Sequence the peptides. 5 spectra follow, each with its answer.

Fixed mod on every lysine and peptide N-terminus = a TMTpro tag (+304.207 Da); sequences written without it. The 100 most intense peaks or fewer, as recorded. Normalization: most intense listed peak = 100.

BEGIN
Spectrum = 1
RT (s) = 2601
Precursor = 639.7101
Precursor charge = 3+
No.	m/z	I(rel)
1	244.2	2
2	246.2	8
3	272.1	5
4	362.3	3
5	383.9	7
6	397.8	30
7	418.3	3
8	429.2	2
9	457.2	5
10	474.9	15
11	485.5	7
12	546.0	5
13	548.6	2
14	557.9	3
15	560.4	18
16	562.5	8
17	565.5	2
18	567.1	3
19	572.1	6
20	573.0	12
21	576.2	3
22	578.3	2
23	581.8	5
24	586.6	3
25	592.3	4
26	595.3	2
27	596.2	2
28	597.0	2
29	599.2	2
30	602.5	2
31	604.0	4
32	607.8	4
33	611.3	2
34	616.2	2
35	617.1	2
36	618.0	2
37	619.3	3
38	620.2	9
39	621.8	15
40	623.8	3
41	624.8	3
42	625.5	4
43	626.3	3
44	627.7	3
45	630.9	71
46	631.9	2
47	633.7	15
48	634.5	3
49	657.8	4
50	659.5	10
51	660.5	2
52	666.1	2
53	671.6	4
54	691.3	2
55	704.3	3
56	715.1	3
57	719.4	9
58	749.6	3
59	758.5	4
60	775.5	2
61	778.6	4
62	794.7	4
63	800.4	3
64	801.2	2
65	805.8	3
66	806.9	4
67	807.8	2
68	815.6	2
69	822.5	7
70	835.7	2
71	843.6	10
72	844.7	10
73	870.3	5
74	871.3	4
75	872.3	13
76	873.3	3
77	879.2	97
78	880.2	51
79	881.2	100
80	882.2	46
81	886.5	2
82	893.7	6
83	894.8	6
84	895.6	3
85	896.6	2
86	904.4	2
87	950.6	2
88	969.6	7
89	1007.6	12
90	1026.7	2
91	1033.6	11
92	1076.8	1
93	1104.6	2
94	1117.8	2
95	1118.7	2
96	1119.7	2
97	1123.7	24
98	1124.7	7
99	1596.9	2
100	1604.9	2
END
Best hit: GKPGPPAQSSLGGR
Chance of being right: 99%
Mods: only the fixed ones
Matched intensity: 19%
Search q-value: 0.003
Order not shown by the fragments: S10-G12, G13-R14
What each peak is: y6 (576.2), y7 (704.3), y8 (775.5), y10 (969.6), y10++ (485.5), y11 (1026.7), y12 (1123.7), y12++ (562.5), y13++ (778.6), b1 (362.3), b2 (794.7), b2++ (397.8), b4++ (474.9), b8++ (671.6), b9++ (715.1), b12++ (843.6), y9 or b13++ (872.3), precursor-H2O+++ (633.7)

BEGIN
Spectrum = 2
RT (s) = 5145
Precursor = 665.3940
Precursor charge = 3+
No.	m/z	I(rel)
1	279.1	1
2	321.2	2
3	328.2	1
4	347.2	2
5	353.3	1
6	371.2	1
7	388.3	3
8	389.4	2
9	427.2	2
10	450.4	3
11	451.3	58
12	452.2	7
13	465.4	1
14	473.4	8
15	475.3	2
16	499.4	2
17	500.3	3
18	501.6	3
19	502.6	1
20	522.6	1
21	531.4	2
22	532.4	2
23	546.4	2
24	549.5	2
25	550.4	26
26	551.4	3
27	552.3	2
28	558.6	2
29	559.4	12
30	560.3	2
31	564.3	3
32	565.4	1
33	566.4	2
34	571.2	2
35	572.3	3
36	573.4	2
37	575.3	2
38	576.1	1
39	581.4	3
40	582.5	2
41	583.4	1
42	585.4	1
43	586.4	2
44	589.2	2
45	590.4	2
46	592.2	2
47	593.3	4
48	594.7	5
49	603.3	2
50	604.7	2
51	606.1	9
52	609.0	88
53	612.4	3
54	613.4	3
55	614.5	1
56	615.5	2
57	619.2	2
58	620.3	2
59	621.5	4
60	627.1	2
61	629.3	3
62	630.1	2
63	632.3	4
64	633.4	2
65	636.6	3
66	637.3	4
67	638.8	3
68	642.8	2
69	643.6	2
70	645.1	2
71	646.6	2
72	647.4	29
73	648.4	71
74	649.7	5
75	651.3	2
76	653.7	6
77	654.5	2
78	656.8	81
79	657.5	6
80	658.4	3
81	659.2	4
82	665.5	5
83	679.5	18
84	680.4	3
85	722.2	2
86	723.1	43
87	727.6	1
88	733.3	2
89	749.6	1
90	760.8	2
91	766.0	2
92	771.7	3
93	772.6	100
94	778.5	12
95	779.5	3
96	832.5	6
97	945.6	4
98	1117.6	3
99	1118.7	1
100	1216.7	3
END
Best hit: AEDLVLGDVVEVK
Chance of being right: 90%
Mods: only the fixed ones
Matched intensity: 52%
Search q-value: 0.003
Order not shown by the fragments: A1-D3, L4-V5, G7-D8
What each peak is: y1 (451.3), y2 (550.4), y3 (679.5), y4 (778.5), b3 (620.3), b5 (832.5), b6 (945.6), b6++ (473.4), b8 (1117.6), b8++ (559.4), b9 (1216.7), b9++ (609.0), b11++ (723.1), b12++ (772.6), y2-H2O (532.4), y1 iso1 (452.2), y2 iso1 (551.4), y3 iso1 (680.4), y4 iso1 (779.5), b8 iso1 (1118.7)

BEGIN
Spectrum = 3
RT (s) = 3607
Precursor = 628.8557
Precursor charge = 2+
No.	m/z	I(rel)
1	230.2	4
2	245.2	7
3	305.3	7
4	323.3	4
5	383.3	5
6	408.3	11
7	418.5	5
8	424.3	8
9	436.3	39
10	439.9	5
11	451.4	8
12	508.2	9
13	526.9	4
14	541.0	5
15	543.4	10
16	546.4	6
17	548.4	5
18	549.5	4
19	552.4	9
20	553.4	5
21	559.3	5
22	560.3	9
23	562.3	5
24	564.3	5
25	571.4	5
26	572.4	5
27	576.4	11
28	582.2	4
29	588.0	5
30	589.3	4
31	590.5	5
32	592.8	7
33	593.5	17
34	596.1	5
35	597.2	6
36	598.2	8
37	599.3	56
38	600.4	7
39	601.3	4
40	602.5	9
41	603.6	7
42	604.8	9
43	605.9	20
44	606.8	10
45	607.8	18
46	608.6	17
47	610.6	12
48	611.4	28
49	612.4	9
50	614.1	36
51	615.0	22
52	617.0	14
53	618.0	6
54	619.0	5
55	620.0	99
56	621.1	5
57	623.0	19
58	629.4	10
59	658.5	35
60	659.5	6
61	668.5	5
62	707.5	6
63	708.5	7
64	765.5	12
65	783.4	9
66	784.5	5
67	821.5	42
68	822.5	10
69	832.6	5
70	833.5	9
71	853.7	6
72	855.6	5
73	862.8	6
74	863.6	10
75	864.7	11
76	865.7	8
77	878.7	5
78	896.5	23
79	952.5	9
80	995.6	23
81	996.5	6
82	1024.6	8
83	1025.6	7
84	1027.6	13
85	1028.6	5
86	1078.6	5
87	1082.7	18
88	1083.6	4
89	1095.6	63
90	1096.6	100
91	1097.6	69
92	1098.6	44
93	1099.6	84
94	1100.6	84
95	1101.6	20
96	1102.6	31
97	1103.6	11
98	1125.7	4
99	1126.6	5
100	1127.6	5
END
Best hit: MYPSLVSR
Chance of being right: 98%
Mods: only the fixed ones
Matched intensity: 28%
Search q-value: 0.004
Order not shown by the fragments: P3-S4
What each peak is: y6 (658.5), y7 (821.5), b1 (436.3), b2 (599.3), b4 (783.4), b5 (896.5), b6 (995.6), b7 (1082.7), y2-NH3 (245.2), b4-H2O (765.5), a1 (408.3), a2 (571.4), a3 (668.5), precursor-H2O++ (620.0), b2 iso1 (600.4), y6 iso1 (659.5), b4 iso1 (784.5), y7 iso1 (822.5), b6 iso1 (996.5), b7 iso1 (1083.6)

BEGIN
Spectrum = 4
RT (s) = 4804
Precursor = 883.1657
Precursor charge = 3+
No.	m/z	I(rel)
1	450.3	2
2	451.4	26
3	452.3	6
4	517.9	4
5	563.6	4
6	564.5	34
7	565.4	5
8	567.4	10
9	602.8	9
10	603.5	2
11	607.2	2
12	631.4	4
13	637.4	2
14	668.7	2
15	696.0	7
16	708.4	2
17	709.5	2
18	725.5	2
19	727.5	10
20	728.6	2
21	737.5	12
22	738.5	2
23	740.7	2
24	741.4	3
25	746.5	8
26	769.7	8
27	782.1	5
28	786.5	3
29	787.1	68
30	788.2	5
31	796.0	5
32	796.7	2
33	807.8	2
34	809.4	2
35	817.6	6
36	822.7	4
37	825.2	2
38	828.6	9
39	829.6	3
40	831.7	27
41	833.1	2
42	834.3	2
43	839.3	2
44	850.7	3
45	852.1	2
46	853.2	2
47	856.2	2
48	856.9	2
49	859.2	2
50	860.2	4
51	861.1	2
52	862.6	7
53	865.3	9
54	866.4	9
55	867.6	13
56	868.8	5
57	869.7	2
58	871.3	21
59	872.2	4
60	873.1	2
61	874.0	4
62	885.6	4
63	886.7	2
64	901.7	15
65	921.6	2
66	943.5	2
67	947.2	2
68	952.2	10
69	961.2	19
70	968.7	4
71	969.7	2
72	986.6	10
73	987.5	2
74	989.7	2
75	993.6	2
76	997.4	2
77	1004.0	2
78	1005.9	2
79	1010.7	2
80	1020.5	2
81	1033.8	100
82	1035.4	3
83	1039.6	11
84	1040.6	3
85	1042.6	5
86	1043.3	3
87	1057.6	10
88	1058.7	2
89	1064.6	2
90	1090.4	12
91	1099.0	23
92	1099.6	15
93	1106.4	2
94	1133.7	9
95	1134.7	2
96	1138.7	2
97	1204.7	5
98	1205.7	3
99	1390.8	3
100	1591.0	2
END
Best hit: STQAASALVAGETVATGTYLK
Chance of being right: 99%
Mods: only the fixed ones
Matched intensity: 71%
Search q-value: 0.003
Order not shown by the fragments: S1-A7, L8-V9, T13-V14
What each peak is: y1 (451.4), y2 (564.5), y3 (727.5), y4 (828.6), y5 (885.6), y6 (986.6), y7 (1057.6), b7 (921.6), b9 (1133.7), b9++ (567.4), b10 (1204.7), b10++ (602.8), b11++ (631.4), b12 (1390.8), b12++ (696.0), b14 (1591.0), b14++ (796.0), b15++ (831.7), b18++ (961.2), b19++ (1042.6), b20++ (1099.0), y5-H2O (867.6), y7-H2O (1039.6), b13-H2O++ (737.5), b14-H2O++ (787.1), b17-H2O++ (901.7), b18-H2O++ (952.2), b19-H2O++ (1033.8), b20-H2O++ (1090.4), b13++ or b5-NH3 (746.5), y1 iso1 (452.3), y2 iso1 (565.4), y3 iso1 (728.6), y4 iso1 (829.6), y5-H2O iso1 (868.8), y5 iso1 (886.7), y6 iso1 (987.5), y7 iso1 (1058.7), b9 iso1 (1134.7), b10 iso1 (1205.7)

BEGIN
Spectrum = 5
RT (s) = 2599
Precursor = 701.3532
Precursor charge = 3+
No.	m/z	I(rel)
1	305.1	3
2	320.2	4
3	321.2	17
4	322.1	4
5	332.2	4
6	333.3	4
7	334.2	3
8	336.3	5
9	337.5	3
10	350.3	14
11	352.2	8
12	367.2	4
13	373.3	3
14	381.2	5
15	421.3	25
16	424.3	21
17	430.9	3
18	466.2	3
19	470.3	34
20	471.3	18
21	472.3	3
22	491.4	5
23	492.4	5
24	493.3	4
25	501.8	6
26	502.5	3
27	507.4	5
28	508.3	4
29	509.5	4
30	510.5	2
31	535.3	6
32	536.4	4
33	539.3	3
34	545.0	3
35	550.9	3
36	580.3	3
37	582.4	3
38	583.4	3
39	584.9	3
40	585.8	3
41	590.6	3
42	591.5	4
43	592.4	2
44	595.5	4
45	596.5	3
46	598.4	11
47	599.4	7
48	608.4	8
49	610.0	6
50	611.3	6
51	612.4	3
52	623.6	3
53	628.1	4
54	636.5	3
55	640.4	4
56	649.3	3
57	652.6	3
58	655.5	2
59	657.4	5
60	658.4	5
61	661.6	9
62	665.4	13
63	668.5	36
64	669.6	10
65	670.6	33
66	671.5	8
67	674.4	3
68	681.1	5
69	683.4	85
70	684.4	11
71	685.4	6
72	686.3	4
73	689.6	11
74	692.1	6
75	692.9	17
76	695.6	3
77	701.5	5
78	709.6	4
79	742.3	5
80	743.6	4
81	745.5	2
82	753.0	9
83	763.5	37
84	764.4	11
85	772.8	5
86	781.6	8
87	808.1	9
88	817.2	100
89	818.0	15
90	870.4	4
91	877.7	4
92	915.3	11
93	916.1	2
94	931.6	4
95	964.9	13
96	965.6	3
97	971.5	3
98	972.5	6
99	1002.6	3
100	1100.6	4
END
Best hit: ADNSAPAAQDDGSGAPVVR
Chance of being right: 99%
Mods: only the fixed ones
Matched intensity: 34%
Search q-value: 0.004
Order not shown by the fragments: A1-D2, N3-A5, P6-A7, D10-S13, G14-A15
What each peak is: y3 (373.3), y4 (470.3), y6 (598.4), y10 (972.5), y11 (1100.6), y14++ (670.6), b2 (491.4), b5 (763.5), b7 (931.6), b8 (1002.6), b13++ (753.0), b15++ (817.2), b17++ (915.3), b18++ (964.9), y14-H2O++ (661.6), b15-H2O++ (808.1), b5 iso1 (764.4)

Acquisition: Sample origin: Drosophila melanogaster. The study maps proteins in proximity to the receptor tyrosine kinase Alk in the Drosophila larval brain by in vivo proximity labelling with BirA*, TurboID and miniTurbo fused to endogenous Alk via CRISPR/Cas9 knock-in. Biotinylated proteins were enriched on streptavidin and quantified by multiplexed TMTpro LC-MS/MS against control brains. Streptavidin pull-down of biotinylated proteins from larval brains, on-bead LysC/trypsin digestion, TMTpro labelling, high-pH reversed-phase fractionation; nanoLC C18 on Orbitrap Fusion Lumos, data-dependent SPS-MS3 reporter quantitation. Experimental condition: material: larval brain; extract: streptavidin pull-down of biotinylated proteins. Peptides were produced with trypsin as the protease. MS2 spectra: CID, acquired on Orbitrap Fusion Lumos. Fragments were measured at unit resolution, so match them within 0.5 m/z.